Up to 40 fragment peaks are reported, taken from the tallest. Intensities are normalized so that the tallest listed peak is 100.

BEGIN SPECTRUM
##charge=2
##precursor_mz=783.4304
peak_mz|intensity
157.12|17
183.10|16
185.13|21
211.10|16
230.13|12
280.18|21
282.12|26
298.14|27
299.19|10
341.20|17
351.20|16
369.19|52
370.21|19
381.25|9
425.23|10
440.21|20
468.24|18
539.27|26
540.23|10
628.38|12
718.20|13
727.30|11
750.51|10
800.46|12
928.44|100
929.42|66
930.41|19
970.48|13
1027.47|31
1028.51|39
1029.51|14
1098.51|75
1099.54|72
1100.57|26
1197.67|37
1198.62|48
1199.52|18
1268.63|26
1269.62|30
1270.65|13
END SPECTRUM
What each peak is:
a2+ 157.12
b2+ 185.13
b3-H2O+ 280.18
b3+ 298.14
a4+ 341.20
b4-H2O+ 351.20
b4+ 369.19
b4+ isotope 370.21
a5+ 440.21
b5+ 468.24
b6+ 539.27
b6+ isotope 540.23
y6+ 718.20
y8+ 928.44
y8+ isotope 929.42
y9+ 1027.47
y10+ 1098.51
y11+ 1197.67
y12+ 1268.63
Top candidate: SPLAVAVPIRDIGEE
Posterior probability: 99%
PTMs: none | Elemental formula: C69H116N18O23 | Precursor mass error: +0.1 ppm | Intensity explained: 58% | Bond coverage: 7 of 14 | Species: Trichodesmium erythraeum

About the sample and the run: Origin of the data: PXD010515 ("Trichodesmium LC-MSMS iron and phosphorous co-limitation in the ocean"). Derived from Trichodesmium erythraeum IMS101. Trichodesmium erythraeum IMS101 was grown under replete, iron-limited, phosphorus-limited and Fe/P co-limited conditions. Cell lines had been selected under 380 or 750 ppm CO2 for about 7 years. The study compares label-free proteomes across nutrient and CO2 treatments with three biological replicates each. Enzymatic digestion was performed using trypsin. The mass spectrometer was Orbitrap Fusion. MS2 resolution: low (0.5 m/z tolerance).